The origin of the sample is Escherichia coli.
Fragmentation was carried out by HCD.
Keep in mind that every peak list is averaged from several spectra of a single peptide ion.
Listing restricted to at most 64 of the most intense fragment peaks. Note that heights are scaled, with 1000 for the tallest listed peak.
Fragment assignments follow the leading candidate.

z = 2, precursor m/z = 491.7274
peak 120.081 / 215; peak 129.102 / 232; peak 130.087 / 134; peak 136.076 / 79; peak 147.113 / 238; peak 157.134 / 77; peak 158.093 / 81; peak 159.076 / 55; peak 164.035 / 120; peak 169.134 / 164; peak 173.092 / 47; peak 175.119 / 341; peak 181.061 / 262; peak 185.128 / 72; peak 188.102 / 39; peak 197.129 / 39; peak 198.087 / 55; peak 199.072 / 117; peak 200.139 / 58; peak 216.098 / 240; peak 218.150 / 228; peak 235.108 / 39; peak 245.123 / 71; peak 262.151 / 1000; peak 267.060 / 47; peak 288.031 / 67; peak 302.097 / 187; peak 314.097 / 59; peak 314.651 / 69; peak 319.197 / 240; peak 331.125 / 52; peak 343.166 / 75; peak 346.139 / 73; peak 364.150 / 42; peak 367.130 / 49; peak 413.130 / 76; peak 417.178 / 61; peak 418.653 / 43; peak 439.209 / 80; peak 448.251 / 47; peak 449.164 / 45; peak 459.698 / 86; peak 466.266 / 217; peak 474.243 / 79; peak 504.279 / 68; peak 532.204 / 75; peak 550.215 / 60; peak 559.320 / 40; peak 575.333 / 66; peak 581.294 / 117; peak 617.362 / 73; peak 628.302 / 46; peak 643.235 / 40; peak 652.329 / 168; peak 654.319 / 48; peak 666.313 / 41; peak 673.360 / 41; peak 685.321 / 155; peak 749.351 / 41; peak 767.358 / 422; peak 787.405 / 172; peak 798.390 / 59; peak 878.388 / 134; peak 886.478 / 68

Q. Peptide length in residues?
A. Its length is 9 residues.

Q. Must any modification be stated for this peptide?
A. No reportable modification.

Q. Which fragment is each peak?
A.
y_1 147.113
y_2 218.150
y_3 319.197
y_4 466.266
y_5 581.294
y_6 652.329
y_7 767.358
b_2 216.098
b_3 331.125
y_1-H2O 129.102
y_1-NH3 130.087
y_2-H2O 200.139
y_4-H2O 448.251
y_7-H2O 749.351
y_8-NH3 878.388
y_8-H2O++ 439.209
b_2-H2O 198.087
b_2-NH3 199.072
b_3-NH3 314.097
a_2 188.102
internal-DAD 302.097
internal-DFT-H2O 346.139
internal-DFT 364.150
internal-DADF 449.164
imm(F) 120.081

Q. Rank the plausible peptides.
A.
1) SQDADFTAK [99%]